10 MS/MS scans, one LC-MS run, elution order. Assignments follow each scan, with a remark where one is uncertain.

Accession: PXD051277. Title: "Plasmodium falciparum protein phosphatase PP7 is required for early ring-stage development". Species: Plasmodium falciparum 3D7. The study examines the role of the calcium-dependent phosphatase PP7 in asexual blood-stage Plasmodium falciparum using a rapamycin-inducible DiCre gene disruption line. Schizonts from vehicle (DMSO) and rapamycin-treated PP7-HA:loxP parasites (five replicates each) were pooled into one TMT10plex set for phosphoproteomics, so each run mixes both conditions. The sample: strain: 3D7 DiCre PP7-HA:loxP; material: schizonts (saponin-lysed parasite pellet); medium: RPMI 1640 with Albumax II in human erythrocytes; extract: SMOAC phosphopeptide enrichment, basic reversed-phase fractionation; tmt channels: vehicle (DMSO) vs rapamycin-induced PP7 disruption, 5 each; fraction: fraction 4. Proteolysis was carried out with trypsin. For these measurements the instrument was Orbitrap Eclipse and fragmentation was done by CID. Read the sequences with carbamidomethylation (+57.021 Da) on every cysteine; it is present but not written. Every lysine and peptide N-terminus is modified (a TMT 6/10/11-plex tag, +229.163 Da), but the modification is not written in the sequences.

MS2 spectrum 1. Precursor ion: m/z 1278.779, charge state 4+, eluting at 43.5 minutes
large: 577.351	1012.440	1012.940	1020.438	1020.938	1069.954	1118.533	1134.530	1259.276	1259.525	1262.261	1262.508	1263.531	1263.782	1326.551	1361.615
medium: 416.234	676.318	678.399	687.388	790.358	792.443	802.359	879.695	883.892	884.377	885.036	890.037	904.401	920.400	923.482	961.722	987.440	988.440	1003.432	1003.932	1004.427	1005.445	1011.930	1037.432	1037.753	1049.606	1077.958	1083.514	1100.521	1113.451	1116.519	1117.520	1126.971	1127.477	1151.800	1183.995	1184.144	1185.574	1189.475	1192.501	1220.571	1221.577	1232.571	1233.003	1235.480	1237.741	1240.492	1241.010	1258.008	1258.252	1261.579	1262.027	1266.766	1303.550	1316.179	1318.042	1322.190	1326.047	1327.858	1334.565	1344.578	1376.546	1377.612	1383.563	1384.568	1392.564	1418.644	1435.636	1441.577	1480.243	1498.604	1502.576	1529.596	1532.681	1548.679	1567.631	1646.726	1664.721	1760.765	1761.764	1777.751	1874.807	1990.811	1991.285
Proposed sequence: unidentified

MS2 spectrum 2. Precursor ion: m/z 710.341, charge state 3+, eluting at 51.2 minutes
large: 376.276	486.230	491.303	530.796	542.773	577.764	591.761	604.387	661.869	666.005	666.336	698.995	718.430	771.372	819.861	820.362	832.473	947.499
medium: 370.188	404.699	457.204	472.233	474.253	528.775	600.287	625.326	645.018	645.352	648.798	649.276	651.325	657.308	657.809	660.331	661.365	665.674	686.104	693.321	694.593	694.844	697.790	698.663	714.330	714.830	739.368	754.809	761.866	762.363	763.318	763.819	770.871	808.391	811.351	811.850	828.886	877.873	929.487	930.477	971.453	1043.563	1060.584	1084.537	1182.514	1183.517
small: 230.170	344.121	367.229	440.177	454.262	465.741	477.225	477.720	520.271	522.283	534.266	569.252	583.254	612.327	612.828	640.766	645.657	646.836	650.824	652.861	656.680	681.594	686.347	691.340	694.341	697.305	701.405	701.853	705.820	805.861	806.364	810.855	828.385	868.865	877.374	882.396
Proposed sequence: no peptide assigned

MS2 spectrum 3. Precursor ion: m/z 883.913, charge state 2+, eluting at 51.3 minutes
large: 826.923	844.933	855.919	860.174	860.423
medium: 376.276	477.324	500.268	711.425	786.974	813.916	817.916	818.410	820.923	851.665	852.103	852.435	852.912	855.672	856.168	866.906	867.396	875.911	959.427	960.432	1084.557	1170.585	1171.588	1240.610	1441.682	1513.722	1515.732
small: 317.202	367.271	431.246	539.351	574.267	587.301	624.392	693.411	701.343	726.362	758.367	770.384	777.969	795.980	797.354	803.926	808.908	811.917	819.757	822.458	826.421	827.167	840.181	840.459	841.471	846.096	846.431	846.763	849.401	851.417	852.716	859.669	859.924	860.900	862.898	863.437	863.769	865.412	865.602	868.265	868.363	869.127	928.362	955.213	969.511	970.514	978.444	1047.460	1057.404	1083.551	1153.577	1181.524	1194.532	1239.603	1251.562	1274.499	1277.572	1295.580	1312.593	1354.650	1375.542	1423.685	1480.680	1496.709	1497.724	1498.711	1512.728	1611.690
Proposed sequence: unassigned

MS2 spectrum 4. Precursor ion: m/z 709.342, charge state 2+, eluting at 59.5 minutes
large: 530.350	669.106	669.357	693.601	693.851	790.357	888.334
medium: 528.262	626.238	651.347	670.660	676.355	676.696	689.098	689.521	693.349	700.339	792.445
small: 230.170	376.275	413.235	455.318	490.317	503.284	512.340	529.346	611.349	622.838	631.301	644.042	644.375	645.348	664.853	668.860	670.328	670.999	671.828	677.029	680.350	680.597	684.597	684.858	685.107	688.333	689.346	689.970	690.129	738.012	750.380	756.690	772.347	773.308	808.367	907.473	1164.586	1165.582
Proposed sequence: no confident match

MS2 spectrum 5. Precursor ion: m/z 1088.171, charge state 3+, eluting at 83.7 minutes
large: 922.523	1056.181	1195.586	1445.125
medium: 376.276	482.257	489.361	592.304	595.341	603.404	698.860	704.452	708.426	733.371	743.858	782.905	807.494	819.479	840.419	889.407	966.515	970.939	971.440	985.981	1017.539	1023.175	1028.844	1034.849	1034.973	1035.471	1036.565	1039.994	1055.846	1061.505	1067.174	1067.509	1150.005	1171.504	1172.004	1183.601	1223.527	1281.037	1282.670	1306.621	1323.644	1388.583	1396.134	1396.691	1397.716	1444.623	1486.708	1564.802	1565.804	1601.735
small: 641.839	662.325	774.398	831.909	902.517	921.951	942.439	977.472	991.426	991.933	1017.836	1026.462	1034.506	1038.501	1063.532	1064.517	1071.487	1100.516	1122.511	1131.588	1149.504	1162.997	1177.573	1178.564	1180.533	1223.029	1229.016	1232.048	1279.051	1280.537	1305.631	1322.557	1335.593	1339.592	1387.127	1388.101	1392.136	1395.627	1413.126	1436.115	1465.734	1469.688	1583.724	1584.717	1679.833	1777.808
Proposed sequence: FKS[+79.9663]FY[+79.9663]YEIDEENQTCSNIK - speculative; else FKS[+79.9663]FYY[+79.9663]EIDEENQTCSNIK - speculative; else FKSFY[+79.9663]Y[+79.9663]EIDEENQTCSNIK - speculative
The fragments leave the site open.
What each peak is (first sequence): 376.276 [y1], 489.361 [y2], 603.404 [y3], 831.909 [y12-NH3(2+)], 840.419 [y12(2+)], 921.951 [b10-H3PO4(2+)], 970.939 [b10(2+)], 971.440 [b10(2+) isotope], 977.472 [y14-H2O(2+)], 1026.462 [b11-H2O(2+)], 1035.471 [b11(2+)], 1305.631 [y9-NH3], 1583.724 [b7], 1584.717 [b7 isotope], 1679.833 [y12]

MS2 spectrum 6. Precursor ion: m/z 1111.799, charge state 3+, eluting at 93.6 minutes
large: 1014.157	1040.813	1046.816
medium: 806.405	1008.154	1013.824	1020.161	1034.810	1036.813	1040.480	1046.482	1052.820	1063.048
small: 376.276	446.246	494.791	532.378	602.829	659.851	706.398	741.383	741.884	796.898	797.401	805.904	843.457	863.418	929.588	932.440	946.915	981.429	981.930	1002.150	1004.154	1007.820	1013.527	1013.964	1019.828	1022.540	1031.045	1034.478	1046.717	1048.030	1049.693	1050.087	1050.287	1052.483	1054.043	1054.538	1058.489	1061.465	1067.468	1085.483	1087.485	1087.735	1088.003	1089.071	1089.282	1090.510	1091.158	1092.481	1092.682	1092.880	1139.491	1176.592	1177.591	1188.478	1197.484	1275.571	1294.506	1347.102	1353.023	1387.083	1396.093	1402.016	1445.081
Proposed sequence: unidentified

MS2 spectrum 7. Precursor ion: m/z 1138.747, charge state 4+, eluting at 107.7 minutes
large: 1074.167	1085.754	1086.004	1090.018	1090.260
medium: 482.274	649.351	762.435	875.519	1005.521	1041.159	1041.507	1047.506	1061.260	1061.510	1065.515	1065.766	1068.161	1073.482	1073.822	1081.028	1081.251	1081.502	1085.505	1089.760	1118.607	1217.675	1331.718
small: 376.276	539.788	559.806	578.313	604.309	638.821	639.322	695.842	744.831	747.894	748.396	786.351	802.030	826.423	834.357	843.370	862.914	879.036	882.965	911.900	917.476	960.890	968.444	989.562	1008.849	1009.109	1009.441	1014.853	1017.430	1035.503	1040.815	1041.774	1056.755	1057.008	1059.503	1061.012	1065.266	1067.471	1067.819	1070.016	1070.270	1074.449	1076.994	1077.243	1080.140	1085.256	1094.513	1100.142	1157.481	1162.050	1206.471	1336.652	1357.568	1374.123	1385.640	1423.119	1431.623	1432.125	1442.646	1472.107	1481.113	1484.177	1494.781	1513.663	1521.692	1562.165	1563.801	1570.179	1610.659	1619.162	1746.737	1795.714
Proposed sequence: none found

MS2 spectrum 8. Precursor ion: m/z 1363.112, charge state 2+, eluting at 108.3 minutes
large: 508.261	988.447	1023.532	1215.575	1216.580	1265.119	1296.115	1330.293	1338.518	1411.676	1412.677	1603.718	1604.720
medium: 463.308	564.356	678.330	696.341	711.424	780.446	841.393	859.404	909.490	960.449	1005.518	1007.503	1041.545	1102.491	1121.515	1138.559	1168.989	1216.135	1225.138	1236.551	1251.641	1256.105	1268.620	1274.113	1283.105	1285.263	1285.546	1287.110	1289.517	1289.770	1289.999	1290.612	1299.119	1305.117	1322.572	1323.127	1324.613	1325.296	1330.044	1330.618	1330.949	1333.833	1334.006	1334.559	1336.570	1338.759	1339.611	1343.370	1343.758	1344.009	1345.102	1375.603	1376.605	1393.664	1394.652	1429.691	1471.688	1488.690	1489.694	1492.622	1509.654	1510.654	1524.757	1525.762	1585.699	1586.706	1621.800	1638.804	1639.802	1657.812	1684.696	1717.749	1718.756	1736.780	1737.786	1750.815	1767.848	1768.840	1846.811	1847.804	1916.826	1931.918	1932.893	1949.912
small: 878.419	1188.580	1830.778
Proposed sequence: no confident match

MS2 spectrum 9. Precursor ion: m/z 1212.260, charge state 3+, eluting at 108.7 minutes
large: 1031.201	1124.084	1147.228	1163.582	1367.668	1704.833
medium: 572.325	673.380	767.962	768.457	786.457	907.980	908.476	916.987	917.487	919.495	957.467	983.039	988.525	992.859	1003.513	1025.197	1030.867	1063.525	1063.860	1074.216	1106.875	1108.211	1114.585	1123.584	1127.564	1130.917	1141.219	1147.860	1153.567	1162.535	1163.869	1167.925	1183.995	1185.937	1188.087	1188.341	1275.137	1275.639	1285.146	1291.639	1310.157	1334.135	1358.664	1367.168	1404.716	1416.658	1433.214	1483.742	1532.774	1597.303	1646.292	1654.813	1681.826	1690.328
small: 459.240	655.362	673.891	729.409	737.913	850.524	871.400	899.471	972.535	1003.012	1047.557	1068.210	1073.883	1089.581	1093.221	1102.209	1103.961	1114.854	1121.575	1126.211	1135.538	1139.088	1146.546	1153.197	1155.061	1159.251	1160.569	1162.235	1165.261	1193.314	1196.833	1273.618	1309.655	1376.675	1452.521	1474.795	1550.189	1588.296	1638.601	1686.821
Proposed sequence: unassigned

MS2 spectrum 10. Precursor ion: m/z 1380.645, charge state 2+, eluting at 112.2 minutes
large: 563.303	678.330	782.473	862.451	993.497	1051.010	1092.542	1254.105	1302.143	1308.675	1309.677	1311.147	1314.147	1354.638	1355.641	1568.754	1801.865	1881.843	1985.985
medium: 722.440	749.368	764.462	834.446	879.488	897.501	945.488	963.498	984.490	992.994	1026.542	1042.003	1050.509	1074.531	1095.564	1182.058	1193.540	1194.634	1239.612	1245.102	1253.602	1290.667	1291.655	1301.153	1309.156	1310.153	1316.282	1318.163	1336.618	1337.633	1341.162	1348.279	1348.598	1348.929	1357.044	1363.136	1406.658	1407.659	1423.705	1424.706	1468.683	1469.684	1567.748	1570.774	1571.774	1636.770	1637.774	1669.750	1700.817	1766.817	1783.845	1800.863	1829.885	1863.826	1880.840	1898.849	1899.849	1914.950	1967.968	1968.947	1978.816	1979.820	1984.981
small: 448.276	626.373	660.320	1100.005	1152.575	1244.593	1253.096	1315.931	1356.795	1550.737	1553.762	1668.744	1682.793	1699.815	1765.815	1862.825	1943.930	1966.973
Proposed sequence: no peptide assigned